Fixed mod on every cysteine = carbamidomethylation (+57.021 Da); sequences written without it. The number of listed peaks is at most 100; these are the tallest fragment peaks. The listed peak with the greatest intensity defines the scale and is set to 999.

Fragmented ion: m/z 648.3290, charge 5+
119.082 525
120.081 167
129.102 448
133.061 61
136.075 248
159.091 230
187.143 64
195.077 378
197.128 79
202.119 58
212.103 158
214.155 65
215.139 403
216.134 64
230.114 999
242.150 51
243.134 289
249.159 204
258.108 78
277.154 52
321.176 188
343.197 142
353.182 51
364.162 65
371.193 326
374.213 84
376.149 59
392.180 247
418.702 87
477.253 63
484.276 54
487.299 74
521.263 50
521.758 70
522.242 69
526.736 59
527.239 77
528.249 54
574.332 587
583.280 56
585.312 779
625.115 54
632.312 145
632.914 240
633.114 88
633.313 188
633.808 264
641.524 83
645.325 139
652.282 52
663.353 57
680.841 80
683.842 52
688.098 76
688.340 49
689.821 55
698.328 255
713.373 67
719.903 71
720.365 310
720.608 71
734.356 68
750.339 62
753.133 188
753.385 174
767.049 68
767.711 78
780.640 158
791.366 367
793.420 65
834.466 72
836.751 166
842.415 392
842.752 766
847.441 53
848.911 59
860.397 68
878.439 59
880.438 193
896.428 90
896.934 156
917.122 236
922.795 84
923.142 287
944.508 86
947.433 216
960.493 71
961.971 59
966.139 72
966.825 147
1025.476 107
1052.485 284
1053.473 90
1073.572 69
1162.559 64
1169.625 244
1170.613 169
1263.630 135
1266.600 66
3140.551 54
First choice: TQLEQLPEHIKEPIWETLSEEKEESKS (0.98)
Modifications: none
Elemental formula: C142H225N35O51
Mass error: -0.1 ppm
Bond coverage: 13 of 26
Organism: Homo sapiens
Order taken from the database: T1-Q2, Q5-L6, P7-E8, H9-E12, P13-I14, S19-E20, E21-E24, S25-S27
Assignments:
159.091 W immonium
202.119 a2
212.103 b2-H2O
216.134 y2-H2O
230.114 b2
321.176 y3
343.197 b3
353.182 internal-QLE-H2O
364.162 internal-PEH
371.193 internal-QLE
418.702 y7++
484.276 internal-LEQL
526.736 y9++
527.239 y9++ 13C
583.280 y10++
633.808 y11++
689.821 y12-NH3++
698.328 y12++
713.373 b6
767.049 y19+++
791.366 y13++
842.415 y21+++
842.752 y21+++ 13C
896.428 y15++
896.934 y15++ 13C
922.795 y23+++
947.433 y8-H2O
1052.485 y9
1266.600 y11

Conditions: This one is from Homo sapiens. The data were collected using HCD fragmentation.